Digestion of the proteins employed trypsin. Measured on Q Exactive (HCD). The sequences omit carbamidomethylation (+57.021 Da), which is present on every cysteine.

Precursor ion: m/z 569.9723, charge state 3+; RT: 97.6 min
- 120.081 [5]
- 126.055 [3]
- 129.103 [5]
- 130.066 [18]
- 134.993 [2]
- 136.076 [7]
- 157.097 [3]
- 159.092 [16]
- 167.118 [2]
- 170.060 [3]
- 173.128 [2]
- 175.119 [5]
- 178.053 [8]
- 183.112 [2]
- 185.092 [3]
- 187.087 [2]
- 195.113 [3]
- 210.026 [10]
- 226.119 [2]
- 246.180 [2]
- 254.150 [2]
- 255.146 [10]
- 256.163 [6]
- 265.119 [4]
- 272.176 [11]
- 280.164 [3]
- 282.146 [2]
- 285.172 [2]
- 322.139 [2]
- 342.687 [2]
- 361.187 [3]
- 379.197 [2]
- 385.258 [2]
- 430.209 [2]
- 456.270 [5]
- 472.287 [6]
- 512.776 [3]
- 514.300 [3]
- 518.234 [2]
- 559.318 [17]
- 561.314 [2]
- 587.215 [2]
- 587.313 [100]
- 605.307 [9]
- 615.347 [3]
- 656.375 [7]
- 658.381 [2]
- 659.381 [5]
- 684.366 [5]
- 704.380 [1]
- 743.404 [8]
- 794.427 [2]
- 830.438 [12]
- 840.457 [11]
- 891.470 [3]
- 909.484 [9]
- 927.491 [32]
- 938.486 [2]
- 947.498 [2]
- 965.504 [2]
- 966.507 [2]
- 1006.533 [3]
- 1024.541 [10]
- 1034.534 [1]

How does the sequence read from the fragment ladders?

For precursor m/z 569.9723 and charge 3+: neutral mass 1706.895 Da.

With water plus a proton (19.018) as the starting point, the y ladder from the C-terminus reads:
y1 175.119: +156.101 = R
y2 272.176: +97.057 = P
y3 385.258: +113.082 = L/I
y4 472.287: +87.029 = S
y6 656.375: +184.088 = perhaps P + S (order unknown)
y7 743.404: +87.029 = S
y8 830.438: +87.034 = S
y9 927.491: +97.053 = P
y10 1024.541: +97.050 = P
MH+ minus the last y ion: 683.36 = a gap of unknown composition

b series (read from the N-terminus; start 1.007, a proton):
b 456.270: +455.263 = a gap of unknown composition
b 587.313: +131.043 = M
b 684.366: +97.053 = P
b 965.504: +281.138 = a gap of unknown composition

The steps fix (455.263 Da)MPPPSS(184.088 Da)SLPR, where a mass stands for residues that they leave open. Leu and Ile weigh the same, so both are written L.

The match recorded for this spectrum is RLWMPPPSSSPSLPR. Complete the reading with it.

The gap of 455.263 is RLW, calculated 455.264.
The gap of 184.088 is SP, calculated 184.085.
Its calculated mass is 1706.893 Da, and the precursor gives 1706.895.

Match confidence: 0.99
Annotation:
587.31  b4
927.49  y9
559.32  a4
159.09  immonium W
830.44  y8
272.18  y2
255.15  y2-NH3
1024.54  y10
909.48  y9-H2O
743.40  y7
656.38  y6
472.29  y4
175.12  y1
684.37  b5
456.27  b3
185.09  internal PS
195.11  internal PP
1006.53  y10-H2O
157.10  internal PS-CO
512.78  y10++
342.69  b5++
379.20  internal PPPS
385.26  y3
285.17  y5++
947.50  b8-H2O
167.12  internal PP-CO
282.15  internal PPS
965.50  b8
1034.53  b9-H2O